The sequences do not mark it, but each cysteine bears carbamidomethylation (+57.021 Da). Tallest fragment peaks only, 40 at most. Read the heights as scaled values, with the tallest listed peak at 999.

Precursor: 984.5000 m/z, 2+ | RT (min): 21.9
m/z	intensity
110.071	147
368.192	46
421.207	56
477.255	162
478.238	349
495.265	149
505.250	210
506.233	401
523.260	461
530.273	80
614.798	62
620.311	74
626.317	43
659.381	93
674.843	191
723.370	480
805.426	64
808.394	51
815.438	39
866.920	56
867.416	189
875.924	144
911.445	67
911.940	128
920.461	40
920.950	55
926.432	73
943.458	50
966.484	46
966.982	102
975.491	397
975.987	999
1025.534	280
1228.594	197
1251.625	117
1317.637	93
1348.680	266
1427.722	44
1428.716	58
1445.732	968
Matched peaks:
- imm H, 110.071
- b4-H2O, 368.192
- internal-PPPE, 421.207
- a5, 495.265
- b5-H2O, 505.250
- b5-NH3, 506.233
- b5, 523.260
- b6, 620.311
- y12^2, 626.317
- y6, 659.381
- y13^2, 674.843
- y14^2, 723.370
- b17-H2O^2, 866.920
- b17-NH3^2, 867.416
- b17^2, 875.924
- b18^2, 911.445
- b18^2 M+1, 911.940
- y18^2, 920.461
- b9-NH3, 926.432
- b9, 943.458
- p-H2O^2, 975.491
- p-NH3^2, 975.987
- y10, 1025.534
- y12, 1251.625
- y13, 1348.680
- y14-H2O, 1427.722
- y14-NH3, 1428.716
- y14, 1445.732
Proposed sequence: QSLGHPPPEPGPDRVADAK
Estimated confidence: 0.90
PTMs: none | Molecular formula: C85H134N26O28 | Error: -0.3 ppm | Matched intensity: 83% | Backbone bonds with an ion: 8 of 18 | From protein: cAMP-dependent protein kinase type II-alpha regulatory subunit (PRKAR2A, P13861) | Species: Homo sapiens | Observed mass: 1966.985 Da | Order not shown by the fragments: S2-H5, P8-E9, P10-D13, R14-D17

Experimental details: organism=Homo sapiens. Conditions of this sample: strain: HEK293; material: cells; extract: total proteome; method: SILAC labelling; fraction: 12. Protease: trypsin. The peptide ions were fragmented by HCD.